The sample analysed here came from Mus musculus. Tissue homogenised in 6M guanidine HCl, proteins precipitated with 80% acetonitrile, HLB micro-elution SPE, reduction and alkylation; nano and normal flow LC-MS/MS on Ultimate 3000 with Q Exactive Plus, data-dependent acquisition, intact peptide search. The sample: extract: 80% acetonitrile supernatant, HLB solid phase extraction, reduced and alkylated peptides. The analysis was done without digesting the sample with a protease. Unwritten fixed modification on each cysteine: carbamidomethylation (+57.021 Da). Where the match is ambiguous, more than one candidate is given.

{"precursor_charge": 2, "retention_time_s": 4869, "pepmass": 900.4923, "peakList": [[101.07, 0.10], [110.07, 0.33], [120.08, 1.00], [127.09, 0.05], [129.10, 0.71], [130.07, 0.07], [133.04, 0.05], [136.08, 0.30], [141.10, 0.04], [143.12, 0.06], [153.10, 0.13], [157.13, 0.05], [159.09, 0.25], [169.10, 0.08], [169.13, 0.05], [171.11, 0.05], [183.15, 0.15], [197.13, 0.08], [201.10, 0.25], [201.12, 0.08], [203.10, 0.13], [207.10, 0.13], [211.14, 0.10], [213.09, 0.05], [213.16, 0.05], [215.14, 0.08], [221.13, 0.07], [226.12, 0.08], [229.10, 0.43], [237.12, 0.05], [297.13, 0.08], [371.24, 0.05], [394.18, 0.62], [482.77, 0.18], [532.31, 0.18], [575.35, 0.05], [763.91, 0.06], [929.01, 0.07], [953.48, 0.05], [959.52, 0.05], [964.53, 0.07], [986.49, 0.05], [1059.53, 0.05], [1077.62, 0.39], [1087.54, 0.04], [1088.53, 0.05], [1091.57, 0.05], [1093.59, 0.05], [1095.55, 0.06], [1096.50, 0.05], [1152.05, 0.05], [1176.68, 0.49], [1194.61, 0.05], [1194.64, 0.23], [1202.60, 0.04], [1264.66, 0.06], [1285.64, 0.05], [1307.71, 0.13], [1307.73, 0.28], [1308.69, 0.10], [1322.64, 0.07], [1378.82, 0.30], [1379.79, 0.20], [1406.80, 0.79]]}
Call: LPIGRGPLCLVMVPMF (0.90)
PTMs: only the fixed ones; Elemental formula: C83H138N20O18S3; Intensity explained: 51%; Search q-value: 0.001; Precursor neutral mass: 1798.970 Da; Residues the ladder does not order: L1-P2, I3-C9, M15-F16
Fragment annotation:
mz,ion
120.08,imm(F)
1406.80,b13
394.18,y3
1176.68,b11
229.10,internal PM
1077.62,b10
1307.73,b12
201.10,internal PM-CO
482.77,b9++
183.15,a2
211.14,b2
197.13,internal VP
297.13,y2
964.53,b9
143.12,internal IG-CO
169.13,internal VP-CO
171.11,internal IG
133.04,imm(C(cam))
213.16,internal LV